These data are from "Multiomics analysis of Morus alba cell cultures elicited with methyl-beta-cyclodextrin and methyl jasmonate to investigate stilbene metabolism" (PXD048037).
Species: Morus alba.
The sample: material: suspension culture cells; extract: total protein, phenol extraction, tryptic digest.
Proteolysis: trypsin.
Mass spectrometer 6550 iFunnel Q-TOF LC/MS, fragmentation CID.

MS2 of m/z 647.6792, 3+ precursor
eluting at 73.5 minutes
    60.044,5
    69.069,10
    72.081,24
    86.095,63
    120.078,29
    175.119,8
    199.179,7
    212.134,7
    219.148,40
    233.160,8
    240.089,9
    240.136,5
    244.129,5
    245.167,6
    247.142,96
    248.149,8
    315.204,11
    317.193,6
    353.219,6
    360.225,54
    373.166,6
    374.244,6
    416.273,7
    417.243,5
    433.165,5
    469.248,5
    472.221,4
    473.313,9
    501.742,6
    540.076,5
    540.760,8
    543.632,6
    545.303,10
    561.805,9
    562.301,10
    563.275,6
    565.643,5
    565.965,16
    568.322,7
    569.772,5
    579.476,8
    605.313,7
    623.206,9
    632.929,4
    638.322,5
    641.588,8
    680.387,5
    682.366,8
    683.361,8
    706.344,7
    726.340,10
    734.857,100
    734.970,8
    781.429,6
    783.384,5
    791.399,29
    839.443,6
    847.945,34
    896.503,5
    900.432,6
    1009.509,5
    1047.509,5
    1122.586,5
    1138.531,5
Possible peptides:
1. VFLIGDSSGGNLVHEVAAR (prob. 99%)
PTMs: none
Molecular formula: C85H137N25O27
Theoretical neutral mass: 1940.0116 Da
Precursor error: +2.2 ppm
Matched intensity: 68%
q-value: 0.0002
Protein match: Putative carboxylesterase 6 (L484_002486, W9RTE1)
Residues whose order the peaks leave open: V1-F2, D6-S7, G9-N11, E15-V16
Ion assignments:
60.044  Imm-S
72.081  Imm-V
86.095  Imm-L/I
120.078  Imm-F
175.119  y1
219.148  a2
247.142  b2
317.193  y3
360.225  b3
374.244  int(FLI)
473.313  b4
545.303  y5
561.805  y11^2
605.313  y12^2
682.366  y6
706.344  y14^2
726.340  y15-NH3^2
734.857  y15^2
781.429  y7
791.399  y16^2
839.443  b17-H2O^2
847.945  y17^2
1047.509  b11
1122.586  y11